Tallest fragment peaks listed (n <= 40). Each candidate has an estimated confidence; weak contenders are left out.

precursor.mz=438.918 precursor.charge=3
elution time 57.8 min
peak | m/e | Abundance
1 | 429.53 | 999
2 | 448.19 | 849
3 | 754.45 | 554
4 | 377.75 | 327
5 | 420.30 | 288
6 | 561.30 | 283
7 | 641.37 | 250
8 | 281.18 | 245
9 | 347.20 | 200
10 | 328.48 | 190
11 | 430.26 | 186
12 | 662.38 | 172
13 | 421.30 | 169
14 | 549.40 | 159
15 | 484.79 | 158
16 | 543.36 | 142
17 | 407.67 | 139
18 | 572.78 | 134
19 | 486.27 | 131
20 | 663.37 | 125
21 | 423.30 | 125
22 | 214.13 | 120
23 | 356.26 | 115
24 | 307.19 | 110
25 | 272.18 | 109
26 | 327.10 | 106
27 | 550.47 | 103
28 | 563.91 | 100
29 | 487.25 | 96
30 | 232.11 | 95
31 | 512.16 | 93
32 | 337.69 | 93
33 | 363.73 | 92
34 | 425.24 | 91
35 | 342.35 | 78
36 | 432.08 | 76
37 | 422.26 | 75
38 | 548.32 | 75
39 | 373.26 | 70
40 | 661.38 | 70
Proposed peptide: GLGKDVALITDGR
Reliability: almost certain, 99%
Mods: none; Formula: C56H99N17O19; Monoisotopic mass: 1313.7303 Da; Share of listed intensity explained: 50%; Bonds covered: 8 of 12; Source protein: Dihydroxy-acid dehydratase (ilvD, A6QIQ0); Taxon: Staphylococcus aureus; Measured neutral mass: 1313.732 Da; Stretches of unproven order: G1-L2, G3-K4, D5-V6, G12-R13
Explained peaks: y2 = 232.11 | y3 = 347.20 | y4 = 448.19 | y5 = 561.30 | y5++ = 281.18 | y6++ = 337.69 | y7++ = 373.26 | y11++ = 572.78 | b4 = 356.26 | b7 = 641.37 | b8 = 754.45 | b8++ = 377.75 | b10++ = 484.79 | y2-H2O = 214.13 | y4-H2O = 430.26 | b9-H2O++ = 425.24

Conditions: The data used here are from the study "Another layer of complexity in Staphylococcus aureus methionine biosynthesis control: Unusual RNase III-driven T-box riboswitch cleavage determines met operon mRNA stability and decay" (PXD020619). Taxonomy: Staphylococcus aureus subsp. aureus str. Newman. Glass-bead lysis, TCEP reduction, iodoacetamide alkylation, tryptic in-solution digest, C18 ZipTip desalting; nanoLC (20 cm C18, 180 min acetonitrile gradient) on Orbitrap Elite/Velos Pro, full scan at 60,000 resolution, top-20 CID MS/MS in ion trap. Sample conditions: strain: Newman; material: cells; medium: chemically defined medium without methionine; treatment: methionine addition after methionine deprivation; dose: 10 mM methionine; time: 240 min after methionine addition; method: Orbitrap Elite, label-free. Protein digestion was performed with trypsin. The data were collected using CID fragmentation. Fragment tolerance: 0.5 m/z.